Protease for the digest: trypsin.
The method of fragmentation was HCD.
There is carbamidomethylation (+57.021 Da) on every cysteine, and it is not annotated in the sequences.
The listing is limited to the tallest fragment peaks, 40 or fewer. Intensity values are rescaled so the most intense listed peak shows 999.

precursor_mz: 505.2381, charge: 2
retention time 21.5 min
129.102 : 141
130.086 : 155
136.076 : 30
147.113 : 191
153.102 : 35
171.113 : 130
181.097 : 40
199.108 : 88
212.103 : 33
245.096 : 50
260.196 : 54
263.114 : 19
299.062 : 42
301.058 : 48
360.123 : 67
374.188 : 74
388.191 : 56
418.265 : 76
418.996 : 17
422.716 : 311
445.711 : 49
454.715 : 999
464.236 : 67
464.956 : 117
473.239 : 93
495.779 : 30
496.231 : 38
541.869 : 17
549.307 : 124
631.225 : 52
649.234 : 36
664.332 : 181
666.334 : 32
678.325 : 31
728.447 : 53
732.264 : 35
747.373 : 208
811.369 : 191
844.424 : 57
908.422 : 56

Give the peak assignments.
147.113 (y1) | 260.196 (y2) | 418.265 (y4) | 549.307 (y5) | 664.332 (y6) | 811.369 (y7) | 908.422 (y8) | 454.715 (y8²⁺) | 199.108 (b2) | 649.234 (b6) | 129.102 (y1-H2O) | 130.086 (y1-NH3) | 747.373 (y7-CH4SO) | 844.424 (y8-CH4SO) | 422.716 (y8-CH4SO²⁺) | 445.711 (y8-H2O²⁺) | 181.097 (b2-H2O) | 631.225 (b6-H2O) | 732.264 (b7-H2O) | 171.113 (a2) | 473.239 (precursor-CH4SO²⁺) | 496.231 (precursor-H2O²⁺) | 245.096 (PM(+15.99) internal) | 360.123 (PM(+15.99)D internal)

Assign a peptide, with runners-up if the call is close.
TPM(+15.99)DMGTIK
Estimated probability: 0.99
Close rivals: n/a

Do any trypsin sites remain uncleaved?
The peptide contains none.

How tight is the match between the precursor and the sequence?
Theory gives m/z 505.2383; the error is then -0.4 ppm.

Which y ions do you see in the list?
y1, y2, y4, y5, y6, y7 and y8.